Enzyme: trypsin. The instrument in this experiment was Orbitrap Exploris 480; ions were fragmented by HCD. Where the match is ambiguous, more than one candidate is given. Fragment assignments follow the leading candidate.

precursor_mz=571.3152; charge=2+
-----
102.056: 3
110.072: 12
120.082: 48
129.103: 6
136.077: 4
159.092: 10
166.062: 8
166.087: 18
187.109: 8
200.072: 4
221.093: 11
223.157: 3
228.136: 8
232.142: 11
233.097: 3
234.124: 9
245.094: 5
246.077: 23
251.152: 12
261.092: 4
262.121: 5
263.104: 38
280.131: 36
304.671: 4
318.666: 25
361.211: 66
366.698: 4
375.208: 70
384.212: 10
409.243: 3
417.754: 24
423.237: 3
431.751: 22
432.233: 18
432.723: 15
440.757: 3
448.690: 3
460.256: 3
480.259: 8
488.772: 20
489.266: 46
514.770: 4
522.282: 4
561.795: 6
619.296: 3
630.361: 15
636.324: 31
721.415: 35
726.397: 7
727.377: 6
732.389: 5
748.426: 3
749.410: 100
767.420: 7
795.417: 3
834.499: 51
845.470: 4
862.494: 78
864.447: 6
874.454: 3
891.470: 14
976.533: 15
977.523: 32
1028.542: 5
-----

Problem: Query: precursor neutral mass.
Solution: By the relation M = (m/z − 1.00728) × 2, M is 1140.616 Da.

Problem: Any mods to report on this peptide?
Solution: Modifications to report: none.

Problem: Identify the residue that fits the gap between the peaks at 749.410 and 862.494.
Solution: A residue mass of 113.084, that of leucine or isoleucine (L/I), matches the observed gap of 113.084.

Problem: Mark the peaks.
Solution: 166.087: y1 +F | 280.131: y2 +N | 891.470: y7 | 1028.542: y8 +H | 514.770: y8++ | 251.152: b2 +IH | 522.282: b4 +RD | 636.324: b5 +N | 318.666: b5++ | 749.410: b6 +L | 375.208: b6++ | 862.494: b7 +I | 431.751: b7++ | 976.533: b8 +N | 488.772: b8++ | 262.121: y2-H2O | 263.104: y2-NH3 | 874.454: y7-NH3 | 619.296: b5-NH3 | 732.389: b6-NH3 | 366.698: b6-NH3++ | 845.470: b7-NH3 | 423.237: b7-NH3++ | 480.259: b8-NH3++ | 223.157: a2 | 721.415: a6 | 834.499: a7 | 228.136: int NL | 110.072: H immonium | 120.082: F immonium

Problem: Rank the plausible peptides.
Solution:
- IHRDNLINF 99%

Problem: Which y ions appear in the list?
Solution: y1, y2, y7 and y8.